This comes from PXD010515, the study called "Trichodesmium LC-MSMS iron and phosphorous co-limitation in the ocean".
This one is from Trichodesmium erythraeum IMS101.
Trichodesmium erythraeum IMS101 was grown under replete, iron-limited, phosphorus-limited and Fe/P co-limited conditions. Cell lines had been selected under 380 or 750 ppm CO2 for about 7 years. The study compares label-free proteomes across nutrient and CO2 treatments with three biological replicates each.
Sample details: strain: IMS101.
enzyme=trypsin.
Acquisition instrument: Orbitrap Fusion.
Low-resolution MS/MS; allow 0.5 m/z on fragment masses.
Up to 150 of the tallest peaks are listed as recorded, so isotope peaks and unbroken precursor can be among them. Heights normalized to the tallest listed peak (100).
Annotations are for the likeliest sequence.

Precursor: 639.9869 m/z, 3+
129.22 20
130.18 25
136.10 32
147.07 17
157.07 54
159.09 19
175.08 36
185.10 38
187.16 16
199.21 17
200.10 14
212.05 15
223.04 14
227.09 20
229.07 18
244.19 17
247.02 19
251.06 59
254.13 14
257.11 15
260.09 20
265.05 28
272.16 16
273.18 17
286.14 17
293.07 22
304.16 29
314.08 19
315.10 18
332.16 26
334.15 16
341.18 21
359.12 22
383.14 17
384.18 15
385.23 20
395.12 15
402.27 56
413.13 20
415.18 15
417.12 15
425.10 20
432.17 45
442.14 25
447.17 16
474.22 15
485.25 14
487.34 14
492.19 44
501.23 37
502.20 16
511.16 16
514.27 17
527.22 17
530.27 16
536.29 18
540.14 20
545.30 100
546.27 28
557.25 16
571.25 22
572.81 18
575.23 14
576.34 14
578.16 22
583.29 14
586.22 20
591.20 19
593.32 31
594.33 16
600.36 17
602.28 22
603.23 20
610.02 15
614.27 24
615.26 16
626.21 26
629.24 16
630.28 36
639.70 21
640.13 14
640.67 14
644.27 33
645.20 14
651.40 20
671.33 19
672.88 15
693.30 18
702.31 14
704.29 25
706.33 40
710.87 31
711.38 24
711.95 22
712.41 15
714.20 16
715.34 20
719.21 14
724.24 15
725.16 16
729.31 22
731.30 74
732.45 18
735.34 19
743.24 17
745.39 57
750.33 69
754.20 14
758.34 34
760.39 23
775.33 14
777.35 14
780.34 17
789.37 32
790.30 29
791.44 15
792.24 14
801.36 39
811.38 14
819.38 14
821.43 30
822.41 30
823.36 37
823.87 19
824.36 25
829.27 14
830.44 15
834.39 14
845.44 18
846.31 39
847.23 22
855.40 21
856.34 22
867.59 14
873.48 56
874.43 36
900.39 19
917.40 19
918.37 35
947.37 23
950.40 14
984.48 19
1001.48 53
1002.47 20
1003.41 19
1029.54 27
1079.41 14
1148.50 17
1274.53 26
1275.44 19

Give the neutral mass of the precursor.
1916.939 Da. Working: subtract the proton mass 1.00728 from the m/z, then multiply by 3.

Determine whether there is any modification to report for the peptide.
None.

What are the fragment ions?
175.08 is y1 | 304.16 is y2 | 432.17 is y3 | 545.30 is y4 | 731.30 is y5 | 846.31 is y6 | 917.40 is y7 | 1274.53 is y10 | 775.33 is y12^2+ | 823.87 is y13^2+ | 867.59 is y14^2+ | 185.10 is b2 | 272.16 is b3 | 644.27 is b6 | 758.34 is b7 | 873.48 is b8 | 1001.48 is b9 | 501.23 is b9^2+ | 286.14 is y2-H2O | 415.18 is y3-NH3 | 527.22 is y4-H2O | 900.39 is y7-NH3 | 254.13 is b3-H2O | 492.19 is b9-H2O^2+ | 157.07 is a2 or y1-H2O | 159.09 is immonium W | 546.27 is y4 isotope | 645.20 is b6 isotope | 732.45 is y5 isotope | 847.23 is y6 isotope | 874.43 is b8 isotope | 1002.47 is b9 isotope | 1275.44 is y10 isotope

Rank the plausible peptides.
  ALSPFKNDQADWLQER [99%]

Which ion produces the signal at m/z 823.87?
You are looking at y13^2+ at m/z 823.87, which corresponds to the last 13 residues (PFKNDQADWLQER), charge 2+.

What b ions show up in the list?
b2, b3, b6, b7, b8 and b9.

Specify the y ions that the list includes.
y1, y2, y3, y4, y5, y6, y7, y10, y12, y13 and y14.